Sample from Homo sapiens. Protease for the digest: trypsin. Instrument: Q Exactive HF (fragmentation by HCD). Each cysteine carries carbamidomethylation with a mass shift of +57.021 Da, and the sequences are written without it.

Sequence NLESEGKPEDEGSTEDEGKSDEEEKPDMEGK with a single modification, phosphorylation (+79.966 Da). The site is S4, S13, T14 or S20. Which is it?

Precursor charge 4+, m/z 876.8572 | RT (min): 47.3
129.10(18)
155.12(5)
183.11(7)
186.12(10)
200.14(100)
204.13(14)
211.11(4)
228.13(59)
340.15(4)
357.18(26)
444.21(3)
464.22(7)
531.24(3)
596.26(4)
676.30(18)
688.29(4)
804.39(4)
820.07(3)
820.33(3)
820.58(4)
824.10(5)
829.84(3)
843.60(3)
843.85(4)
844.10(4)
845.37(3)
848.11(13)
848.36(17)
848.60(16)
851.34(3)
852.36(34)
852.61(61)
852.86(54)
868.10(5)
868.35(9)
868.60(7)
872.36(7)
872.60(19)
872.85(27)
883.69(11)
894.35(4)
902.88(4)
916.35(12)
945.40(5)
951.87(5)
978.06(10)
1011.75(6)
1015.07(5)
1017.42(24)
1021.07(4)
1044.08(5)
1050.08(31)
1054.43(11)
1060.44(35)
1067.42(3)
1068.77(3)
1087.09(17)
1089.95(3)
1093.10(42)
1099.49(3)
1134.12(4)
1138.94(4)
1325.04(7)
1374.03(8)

Putting the modification on S20 matches y14^2 at 829.84, y15^2 at 894.35 and y16^2 at 951.87; putting it on T14 does not. The evidence from y14^2 at 829.84, y15^2 at 894.35 and y16^2 at 951.87 fits S20 and not S13. Putting the modification on S20 matches y24^3 at 916.35, y26^3 at 978.06 and y24^2 at 1374.03; putting it on S4 does not. The modification is assigned to S20: NLESEGKPEDEGSTEDEGKS(ph)DEEEKPDMEGK.

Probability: 99%
Ions assigned: 204.13 y2, 464.22 y4, 676.30 y6, 804.39 y7, 596.26 y10^2, 829.84 y14^2, 894.35 y15^2, 951.87 y16^2, 1138.94 y20^2, 1374.03 y24^2, 916.35 y24^3, 978.06 y26^3, 1021.07 y27^3, 1050.08 y28^3, 1093.10 y29^3, 820.07 y29^4, 228.13 b2, 357.18 b3, 444.21 b4, 1099.49 b10, 129.10 y1-18, 186.12 y2-18, 688.29 y12-98^2, 845.37 y15-98^2, 902.88 y16-98^2, 1089.95 y20-98^2, 1325.04 y24-98^2, 211.11 b2-17, 340.15 b3-17, 200.14 a2, 852.36 precursor-98^4, 872.36 precursor-18^4, 872.60 precursor-17^4, 820.33 y29^4+i, 820.58 y29^4+2i, 852.61 precursor-98^4+i, 852.86 precursor-98^4+2i, 872.85 precursor-17^4+i